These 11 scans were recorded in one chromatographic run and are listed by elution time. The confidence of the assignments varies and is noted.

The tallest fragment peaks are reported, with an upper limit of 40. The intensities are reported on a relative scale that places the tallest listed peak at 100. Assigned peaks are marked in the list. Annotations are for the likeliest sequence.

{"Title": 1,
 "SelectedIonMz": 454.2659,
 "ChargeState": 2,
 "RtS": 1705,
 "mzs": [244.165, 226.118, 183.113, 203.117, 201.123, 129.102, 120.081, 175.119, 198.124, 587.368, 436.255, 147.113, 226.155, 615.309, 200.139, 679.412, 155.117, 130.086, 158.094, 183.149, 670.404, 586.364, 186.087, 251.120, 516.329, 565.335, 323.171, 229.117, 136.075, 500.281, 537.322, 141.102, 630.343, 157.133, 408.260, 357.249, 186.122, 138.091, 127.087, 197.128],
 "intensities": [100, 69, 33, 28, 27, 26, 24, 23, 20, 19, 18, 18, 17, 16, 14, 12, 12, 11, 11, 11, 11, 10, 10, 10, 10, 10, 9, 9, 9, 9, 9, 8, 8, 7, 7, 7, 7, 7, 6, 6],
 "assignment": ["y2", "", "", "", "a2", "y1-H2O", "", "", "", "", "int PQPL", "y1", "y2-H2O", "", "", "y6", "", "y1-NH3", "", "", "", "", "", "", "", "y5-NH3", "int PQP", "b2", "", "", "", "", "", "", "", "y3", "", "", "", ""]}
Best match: LDPQPLPK (prob. 75%)

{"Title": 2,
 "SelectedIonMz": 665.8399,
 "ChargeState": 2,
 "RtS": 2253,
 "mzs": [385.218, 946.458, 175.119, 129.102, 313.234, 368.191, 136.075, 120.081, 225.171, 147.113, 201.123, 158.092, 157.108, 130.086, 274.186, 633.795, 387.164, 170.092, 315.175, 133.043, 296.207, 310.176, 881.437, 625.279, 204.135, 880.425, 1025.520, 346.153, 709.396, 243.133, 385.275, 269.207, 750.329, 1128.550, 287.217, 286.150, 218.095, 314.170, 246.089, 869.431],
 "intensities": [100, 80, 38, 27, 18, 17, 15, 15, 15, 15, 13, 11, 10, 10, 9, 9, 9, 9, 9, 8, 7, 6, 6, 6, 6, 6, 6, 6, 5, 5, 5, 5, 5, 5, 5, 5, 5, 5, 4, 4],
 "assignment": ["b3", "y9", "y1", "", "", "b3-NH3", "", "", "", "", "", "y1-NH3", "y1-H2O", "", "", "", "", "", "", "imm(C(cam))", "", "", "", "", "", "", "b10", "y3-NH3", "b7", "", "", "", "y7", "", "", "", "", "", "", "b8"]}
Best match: RIDPVGAC[Carbamidomethyl]VGMR (prob. 99%)
Molecular formula: C54H95N19O16S2; Mass error: +0.5 ppm; Cleavages seen: 6 of 11; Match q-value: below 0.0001; From protein: Transcription termination/antitermination protein NusA (nusA, B4F2B8)

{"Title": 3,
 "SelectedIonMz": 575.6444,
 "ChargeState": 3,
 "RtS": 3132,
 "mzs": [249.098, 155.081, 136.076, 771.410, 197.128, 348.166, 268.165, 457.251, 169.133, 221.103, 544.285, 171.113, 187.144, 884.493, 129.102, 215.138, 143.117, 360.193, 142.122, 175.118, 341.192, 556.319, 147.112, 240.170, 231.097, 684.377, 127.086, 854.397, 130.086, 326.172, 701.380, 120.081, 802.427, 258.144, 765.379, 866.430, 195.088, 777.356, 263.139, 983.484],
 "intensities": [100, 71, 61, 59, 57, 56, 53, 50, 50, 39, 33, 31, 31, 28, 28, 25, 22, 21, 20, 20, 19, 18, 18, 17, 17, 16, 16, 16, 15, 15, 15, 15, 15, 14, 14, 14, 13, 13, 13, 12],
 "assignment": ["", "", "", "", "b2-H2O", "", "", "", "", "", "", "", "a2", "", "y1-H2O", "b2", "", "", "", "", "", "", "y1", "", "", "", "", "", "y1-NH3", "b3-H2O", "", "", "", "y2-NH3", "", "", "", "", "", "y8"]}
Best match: ITEITAIHNIETNQK (prob. 60%)

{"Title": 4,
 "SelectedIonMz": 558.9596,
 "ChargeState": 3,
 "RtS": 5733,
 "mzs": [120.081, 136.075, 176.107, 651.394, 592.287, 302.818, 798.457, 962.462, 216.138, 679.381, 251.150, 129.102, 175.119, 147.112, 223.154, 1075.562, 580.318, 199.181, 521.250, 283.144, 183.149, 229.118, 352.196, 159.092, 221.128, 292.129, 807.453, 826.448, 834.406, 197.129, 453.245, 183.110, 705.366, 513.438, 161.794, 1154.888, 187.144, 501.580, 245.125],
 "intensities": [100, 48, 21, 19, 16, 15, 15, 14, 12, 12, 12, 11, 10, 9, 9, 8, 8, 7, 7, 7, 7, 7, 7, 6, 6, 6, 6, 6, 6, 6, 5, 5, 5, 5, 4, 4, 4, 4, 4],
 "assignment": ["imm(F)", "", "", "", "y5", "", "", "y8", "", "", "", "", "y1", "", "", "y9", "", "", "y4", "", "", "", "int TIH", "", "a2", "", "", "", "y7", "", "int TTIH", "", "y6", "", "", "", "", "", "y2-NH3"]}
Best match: FTTIHIQELAC[Carbamidomethyl]VSR (prob. 99%)
Molecular formula: C73H119N21O22S; Mass error: +0.6 ppm; Cleavages seen: 7 of 13; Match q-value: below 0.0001; From protein: DNA-directed RNA polymerase subunit beta (rpoB, B4EYU9)

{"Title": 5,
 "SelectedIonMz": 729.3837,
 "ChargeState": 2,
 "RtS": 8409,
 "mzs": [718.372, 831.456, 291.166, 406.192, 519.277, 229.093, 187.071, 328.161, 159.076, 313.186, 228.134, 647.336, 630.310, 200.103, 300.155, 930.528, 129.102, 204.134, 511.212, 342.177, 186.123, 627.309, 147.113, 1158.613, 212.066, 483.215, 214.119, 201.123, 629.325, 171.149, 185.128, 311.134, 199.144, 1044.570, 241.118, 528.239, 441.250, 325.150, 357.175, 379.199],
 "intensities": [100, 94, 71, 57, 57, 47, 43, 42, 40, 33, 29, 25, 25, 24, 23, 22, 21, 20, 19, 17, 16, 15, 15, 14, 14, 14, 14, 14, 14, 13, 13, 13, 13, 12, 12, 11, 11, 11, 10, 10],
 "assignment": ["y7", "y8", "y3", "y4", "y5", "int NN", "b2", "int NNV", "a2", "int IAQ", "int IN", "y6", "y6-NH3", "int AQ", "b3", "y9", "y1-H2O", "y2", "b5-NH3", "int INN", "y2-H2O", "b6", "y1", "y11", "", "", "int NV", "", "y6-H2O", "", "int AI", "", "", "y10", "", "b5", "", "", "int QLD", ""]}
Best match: DAINNVIAQLDSGK (prob. 99%)
Molecular formula: C61H104N18O23; Mass error: +0.5 ppm; Cleavages seen: 12 of 13; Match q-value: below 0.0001; From protein: 2,3,4,5-tetrahydropyridine-2,6-dicarboxylate N-succinyltransferase (dapD, B4F2D6)

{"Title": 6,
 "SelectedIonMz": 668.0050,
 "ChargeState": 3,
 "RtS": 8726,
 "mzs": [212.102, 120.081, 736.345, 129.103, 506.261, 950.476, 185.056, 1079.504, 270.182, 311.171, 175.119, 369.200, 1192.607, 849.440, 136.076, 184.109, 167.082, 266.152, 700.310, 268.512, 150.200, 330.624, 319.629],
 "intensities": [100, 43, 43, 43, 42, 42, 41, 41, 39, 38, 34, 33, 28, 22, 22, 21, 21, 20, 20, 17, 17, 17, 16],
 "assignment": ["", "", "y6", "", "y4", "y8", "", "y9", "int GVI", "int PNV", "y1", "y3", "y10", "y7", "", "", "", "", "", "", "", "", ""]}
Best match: DDPNVGVIIETLTEHGHR (prob. 90%)
Molecular formula: C85H136N26O30; Mass error: +0.8 ppm; Cleavages seen: 8 of 17; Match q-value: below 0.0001; From protein: Glutathione synthetase (gshB, B4EUS2)

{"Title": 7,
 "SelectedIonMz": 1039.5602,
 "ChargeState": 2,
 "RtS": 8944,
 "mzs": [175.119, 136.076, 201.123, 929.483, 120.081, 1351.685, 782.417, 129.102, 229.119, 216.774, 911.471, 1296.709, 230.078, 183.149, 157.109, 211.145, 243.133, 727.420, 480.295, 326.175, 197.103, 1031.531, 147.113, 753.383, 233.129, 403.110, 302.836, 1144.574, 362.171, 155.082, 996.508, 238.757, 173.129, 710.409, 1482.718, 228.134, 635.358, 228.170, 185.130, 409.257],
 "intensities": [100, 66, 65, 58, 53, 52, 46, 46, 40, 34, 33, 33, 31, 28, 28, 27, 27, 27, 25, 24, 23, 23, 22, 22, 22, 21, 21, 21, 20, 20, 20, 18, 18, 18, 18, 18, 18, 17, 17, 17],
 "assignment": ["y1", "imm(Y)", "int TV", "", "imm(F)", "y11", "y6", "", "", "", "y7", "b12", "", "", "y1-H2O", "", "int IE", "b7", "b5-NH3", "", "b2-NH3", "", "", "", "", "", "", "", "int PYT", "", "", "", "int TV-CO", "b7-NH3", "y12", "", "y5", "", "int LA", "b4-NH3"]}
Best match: RGVLAVMPTIEEFPYTVR (prob. 90%)
Molecular formula: C95H152N24O26S; Mass error: +1.4 ppm; Cleavages seen: 6 of 17; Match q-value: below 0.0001; From protein: Polyribonucleotide nucleotidyltransferase (pnp, B4F2C3)

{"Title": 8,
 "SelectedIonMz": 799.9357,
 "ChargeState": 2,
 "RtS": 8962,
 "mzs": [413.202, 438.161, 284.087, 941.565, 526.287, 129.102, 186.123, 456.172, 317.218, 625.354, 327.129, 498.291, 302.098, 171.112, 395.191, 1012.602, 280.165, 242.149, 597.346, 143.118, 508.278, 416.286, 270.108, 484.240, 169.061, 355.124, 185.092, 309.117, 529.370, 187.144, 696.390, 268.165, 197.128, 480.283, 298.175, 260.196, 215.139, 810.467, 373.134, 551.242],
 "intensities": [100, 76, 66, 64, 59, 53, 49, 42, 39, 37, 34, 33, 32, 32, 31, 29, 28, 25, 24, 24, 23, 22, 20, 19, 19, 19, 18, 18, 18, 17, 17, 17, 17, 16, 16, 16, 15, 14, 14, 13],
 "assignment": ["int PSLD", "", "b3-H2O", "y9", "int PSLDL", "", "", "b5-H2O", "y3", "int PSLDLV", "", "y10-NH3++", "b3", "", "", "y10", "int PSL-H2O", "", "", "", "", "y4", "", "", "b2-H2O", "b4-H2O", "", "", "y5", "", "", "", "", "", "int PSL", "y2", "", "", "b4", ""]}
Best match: EGDATLAPSLDLVGKI (prob. 99%)
Molecular formula: C70H119N17O25; Mass error: +0.3 ppm; Cleavages seen: 8 of 15; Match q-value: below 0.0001; From protein: Alkyl hydroperoxide reductase C (ahpC, B4ETU3)

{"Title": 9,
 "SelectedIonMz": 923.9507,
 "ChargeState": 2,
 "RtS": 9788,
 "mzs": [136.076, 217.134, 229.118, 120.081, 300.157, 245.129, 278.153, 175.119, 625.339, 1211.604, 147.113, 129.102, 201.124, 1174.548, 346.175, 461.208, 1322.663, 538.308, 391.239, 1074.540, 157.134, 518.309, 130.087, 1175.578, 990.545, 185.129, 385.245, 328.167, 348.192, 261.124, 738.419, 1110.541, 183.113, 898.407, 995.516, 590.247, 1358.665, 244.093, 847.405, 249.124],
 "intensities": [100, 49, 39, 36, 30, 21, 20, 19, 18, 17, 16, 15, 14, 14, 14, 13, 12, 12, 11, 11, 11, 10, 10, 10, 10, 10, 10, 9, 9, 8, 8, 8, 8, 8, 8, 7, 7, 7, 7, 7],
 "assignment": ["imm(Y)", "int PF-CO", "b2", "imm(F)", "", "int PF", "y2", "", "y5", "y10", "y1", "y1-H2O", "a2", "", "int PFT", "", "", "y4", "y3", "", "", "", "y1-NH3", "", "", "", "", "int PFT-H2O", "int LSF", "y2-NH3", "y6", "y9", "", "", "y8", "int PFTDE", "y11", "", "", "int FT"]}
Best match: LDYPFTDEQLSFLMK (prob. 99%)
Molecular formula: C86H127N17O26S; Mass error: +0.5 ppm; Cleavages seen: 11 of 14; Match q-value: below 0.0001; From protein: Aminopeptidase N (pepN, B4EVC1)

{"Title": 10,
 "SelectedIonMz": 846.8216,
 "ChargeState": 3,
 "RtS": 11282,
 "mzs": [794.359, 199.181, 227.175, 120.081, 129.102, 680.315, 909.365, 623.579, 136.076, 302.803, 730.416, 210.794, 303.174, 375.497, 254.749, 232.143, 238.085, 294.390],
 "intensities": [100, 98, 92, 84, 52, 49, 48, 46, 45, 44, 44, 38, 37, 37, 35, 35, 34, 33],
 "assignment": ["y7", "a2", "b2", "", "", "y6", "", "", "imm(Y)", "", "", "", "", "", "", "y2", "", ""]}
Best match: LIAVKPAGGIGLLTVILDNPMGYGR (prob. 60%)

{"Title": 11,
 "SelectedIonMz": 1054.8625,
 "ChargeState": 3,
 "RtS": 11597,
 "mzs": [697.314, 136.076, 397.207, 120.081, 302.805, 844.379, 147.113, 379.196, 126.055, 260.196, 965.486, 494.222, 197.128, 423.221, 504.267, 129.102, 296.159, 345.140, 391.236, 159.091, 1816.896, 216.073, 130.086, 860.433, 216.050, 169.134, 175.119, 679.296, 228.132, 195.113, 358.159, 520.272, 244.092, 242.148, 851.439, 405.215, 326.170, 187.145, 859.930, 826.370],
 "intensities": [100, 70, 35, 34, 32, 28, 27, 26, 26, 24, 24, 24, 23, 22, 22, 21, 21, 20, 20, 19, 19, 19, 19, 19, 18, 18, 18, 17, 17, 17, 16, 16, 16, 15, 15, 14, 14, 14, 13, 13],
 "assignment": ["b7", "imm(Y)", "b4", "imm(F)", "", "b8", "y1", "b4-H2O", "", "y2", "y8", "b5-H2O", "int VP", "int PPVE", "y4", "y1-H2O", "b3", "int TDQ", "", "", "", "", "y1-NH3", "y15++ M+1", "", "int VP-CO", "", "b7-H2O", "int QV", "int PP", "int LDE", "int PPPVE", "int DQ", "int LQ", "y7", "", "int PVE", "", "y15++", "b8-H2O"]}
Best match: [Gln->pyro-Glu]-QALTDQGFYLQVPPPVESMLNAYLDELK (prob. 90%)
Molecular formula: C145H220N32O45S; Mass error: +0.8 ppm; Cleavages seen: 10 of 27; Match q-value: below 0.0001; From protein: YcgL domain-containing protein PMI1171 (PMI1171, B4EVV8)

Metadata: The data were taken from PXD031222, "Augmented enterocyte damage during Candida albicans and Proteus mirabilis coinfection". Species in the dataset: Candida albicans and Proteus mirabilis HI4320. The sample: strain: HI4320; medium: KBM cell culture medium; treatment: none (unconditioned medium); time: 5 h. Digest: trypsin. The instrument was Q Exactive HF.